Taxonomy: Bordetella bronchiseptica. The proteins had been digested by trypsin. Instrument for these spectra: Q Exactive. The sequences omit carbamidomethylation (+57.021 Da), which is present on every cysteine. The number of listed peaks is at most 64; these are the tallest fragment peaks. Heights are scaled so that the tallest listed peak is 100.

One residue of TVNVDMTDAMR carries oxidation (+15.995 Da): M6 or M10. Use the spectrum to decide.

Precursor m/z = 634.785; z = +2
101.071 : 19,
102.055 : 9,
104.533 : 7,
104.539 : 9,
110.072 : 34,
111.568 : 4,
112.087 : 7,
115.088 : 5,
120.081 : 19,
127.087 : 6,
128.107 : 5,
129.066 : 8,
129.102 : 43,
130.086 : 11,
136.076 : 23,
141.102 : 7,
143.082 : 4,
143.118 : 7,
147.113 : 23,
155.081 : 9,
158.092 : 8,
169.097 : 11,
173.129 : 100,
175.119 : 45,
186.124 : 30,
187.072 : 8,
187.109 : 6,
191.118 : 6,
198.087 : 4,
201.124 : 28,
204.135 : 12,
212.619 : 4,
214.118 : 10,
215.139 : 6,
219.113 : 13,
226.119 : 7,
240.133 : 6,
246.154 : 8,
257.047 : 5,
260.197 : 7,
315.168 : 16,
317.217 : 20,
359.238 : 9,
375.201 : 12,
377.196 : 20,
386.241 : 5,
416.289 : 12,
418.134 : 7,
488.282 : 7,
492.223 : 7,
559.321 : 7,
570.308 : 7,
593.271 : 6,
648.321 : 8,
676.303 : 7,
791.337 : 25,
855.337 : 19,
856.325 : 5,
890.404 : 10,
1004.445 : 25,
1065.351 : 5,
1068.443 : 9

Judged by y3+ at 377.196, y4+ at 492.223 and b6+ at 676.303, the fit is to M6 and not to M10. The modification resides on M6; written in full, TVNVDM[Oxidation]TDAMR.

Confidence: 99%
What each peak is:
mz,ion
112.09,imm R-NH3
158.09,y1-NH3+
173.13,a2+
175.12,y1+
201.12,b2+
315.17,b3+
377.20,y3+
492.22,y4+
593.27,y5+
676.30,b6+
791.34,y7-CH4SO+
855.34,y7+
890.40,y8-CH4SO+
1004.45,y9-CH4SO+
1068.44,y9+